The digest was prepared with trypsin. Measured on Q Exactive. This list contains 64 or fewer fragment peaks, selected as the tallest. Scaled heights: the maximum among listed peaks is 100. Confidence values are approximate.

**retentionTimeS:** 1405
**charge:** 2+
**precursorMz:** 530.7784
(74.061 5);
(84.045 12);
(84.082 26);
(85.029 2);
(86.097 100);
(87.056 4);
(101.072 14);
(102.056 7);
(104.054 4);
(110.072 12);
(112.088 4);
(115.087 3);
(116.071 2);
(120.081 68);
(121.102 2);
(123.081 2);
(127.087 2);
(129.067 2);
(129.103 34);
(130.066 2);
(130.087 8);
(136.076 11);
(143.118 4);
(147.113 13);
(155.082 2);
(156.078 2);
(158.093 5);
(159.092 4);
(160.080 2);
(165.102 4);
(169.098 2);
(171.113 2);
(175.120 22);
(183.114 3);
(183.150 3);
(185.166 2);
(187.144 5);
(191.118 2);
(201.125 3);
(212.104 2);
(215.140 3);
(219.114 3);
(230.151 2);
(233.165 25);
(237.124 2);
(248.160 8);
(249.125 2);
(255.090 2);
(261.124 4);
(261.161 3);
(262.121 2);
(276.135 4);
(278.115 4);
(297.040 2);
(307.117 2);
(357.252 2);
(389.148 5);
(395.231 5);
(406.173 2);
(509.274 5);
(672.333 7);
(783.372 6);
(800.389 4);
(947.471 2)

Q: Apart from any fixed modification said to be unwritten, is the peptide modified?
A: Negative.

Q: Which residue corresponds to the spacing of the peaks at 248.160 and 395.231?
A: The match is phenylalanine (F): gap 147.071, residue mass 147.068.

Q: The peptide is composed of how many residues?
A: The peptide is 8 residues long.

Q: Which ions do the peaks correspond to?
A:
147.113 → y1 +K
248.160 → y2 +T
395.231 → y3 +F
509.274 → y4 +N
672.333 → y5 +Y
800.389 → y6 +Q
947.471 → y7 +F
261.161 → b2 +LF
129.103 → y1-H2O
130.087 → y1-NH3
230.151 → y2-H2O
783.372 → y6-NH3
233.165 → a2
249.125 → int(FT)
262.121 → int(NF)
276.135 → int(FQ)
278.115 → int(YN)
406.173 → int(QYN)
74.061 → T immonium
84.045 → Q-NH3 immonium
84.082 → K-NH3 immonium
86.097 → L/I immonium
87.056 → N immonium
101.072 → Q immonium
120.081 → F immonium
136.076 → Y immonium

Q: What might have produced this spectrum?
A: LFQYNFTK - high, 99%